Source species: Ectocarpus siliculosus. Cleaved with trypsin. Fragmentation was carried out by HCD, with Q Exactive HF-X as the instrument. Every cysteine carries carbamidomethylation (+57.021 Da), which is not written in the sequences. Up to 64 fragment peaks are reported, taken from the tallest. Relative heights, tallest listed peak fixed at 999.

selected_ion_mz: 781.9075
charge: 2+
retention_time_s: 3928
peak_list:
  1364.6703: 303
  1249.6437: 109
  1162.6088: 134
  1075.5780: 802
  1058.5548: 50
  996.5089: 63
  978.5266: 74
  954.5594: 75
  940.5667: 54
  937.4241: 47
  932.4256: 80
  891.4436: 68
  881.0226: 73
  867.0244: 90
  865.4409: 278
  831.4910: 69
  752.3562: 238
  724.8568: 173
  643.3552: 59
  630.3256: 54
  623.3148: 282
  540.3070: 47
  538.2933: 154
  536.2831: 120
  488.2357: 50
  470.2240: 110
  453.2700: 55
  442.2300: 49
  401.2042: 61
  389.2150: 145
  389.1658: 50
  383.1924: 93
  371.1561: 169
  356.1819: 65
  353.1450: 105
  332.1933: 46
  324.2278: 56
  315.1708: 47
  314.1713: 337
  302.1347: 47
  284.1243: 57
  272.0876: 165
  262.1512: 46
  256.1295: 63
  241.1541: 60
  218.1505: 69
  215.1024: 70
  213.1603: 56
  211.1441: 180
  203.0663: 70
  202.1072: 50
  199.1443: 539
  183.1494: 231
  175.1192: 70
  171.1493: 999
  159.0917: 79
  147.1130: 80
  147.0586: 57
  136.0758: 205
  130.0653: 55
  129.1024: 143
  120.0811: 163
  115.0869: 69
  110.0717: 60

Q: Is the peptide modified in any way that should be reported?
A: No modifications to list.

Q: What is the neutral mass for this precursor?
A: 1561.800 Da = 2 × (m/z − 1.00728).

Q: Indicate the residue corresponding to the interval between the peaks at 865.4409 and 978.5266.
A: For a gap of 113.0857, the match is leucine or isoleucine (L/I), with residue mass 113.0841.

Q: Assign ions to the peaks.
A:
- 147.1130: y1
- 218.1505: y2
- 332.1933: y3
- 389.2150: y4
- 536.2831: y5
- 623.3148: y6
- 752.3562: y7
- 865.4409: y8
- 978.5266: y9
- 1075.5780: y10
- 538.2933: y10^2
- 1162.6088: y11
- 1249.6437: y12
- 1364.6703: y13
- 199.1443: b2
- 314.1713: b3
- 401.2042: b4
- 488.2357: b5
- 129.1024: y1-18
- 1058.5548: y10-17
- 383.1924: b4-18
- 470.2240: b5-18
- 171.1493: a2
- 183.1494: internal PI-28
- 203.0663: internal DS
- 211.1441: internal PI
- 215.1024: internal VD
- 284.1243: internal VDS-18
- 302.1347: internal VDS
- 324.2278: internal PIL
- 389.1658: internal VDSS
- 453.2700: internal PILE
- 540.3070: internal PILES
- 120.0811: Imm-F

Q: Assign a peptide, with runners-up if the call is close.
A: VVDSSPILESFGNAK
Certainty: very high, 99%
Other contenders: -